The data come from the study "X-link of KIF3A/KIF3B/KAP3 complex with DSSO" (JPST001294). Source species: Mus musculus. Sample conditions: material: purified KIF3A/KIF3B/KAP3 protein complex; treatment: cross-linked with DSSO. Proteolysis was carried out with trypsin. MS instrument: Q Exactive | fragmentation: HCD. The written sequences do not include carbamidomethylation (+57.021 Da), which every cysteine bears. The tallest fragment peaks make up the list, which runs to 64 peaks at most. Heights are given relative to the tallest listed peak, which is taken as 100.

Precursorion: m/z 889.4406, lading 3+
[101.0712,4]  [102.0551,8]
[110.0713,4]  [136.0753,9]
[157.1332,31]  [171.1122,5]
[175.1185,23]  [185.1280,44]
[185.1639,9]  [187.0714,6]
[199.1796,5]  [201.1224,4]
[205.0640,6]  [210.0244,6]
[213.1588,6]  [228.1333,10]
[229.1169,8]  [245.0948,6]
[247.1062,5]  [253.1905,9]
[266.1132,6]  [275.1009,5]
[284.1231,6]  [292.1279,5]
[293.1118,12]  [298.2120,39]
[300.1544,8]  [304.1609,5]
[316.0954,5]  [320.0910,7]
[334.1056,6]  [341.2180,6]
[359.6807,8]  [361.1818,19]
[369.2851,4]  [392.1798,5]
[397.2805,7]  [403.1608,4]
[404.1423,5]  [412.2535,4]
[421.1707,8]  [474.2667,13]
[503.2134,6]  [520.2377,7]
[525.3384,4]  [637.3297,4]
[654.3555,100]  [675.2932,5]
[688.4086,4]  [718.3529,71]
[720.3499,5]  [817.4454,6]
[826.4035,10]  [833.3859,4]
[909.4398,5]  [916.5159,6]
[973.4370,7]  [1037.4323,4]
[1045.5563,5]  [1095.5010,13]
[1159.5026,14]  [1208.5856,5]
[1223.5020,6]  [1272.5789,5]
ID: ALIVQYEVEATILGEM(ox)GDPM(ox)LGER
How sure: 98%
Runners-up: none in contention
Modified residues: oxidation on M16 and oxidation on M20
Explained intensity: 86%
Protein match: Kinesin-associated protein 3 (Kifap3, P70188)
Protein positions: 26-49
Protein's organism: Mus musculus
Precursor neutral mass: 2665.300 Da
Order not fixed by the main ion series: A1-L2, A10-L13, G14-E15, M16-G17, P19-M20
Matched peaks: y1 175.12, y2 304.16, y3 361.18, y4 474.27, y6 718.35, y6 2+ 359.68, y7 833.39, y9 1037.43, y11 1223.50, b2 185.13, b3 298.21, b4 397.28, b5 525.34, b6 688.41, b7 817.45, b8 916.52, b9 1045.56, y6-CH4SO 654.36, y8-CH4SO 826.40, y9-CH4SO 973.44, y11-CH4SO 1159.50, y12-CH4SO 1272.58, a2 157.13, a4 369.29, internal LG 171.11, internal IV-CO 185.16, internal GE 187.07, internal EV-CO 201.12, internal M(ox)G 205.06, internal IV 213.16, internal VQ 228.13, internal EV 229.12, internal PM(ox) 245.09, internal YE-H2O 275.10, internal QY 292.13, internal YE 293.11, internal VEA 300.15, internal GEM(ox)-H2O 316.10, internal M(ox)GD 320.09, internal GEM(ox) 334.11, internal IVQ 341.22, internal YEV 392.18, internal QYE-H2O 403.16, internal QYE 421.17, internal VQYE 520.24, immonium Q 101.07, immonium E 102.06, immonium Y 136.08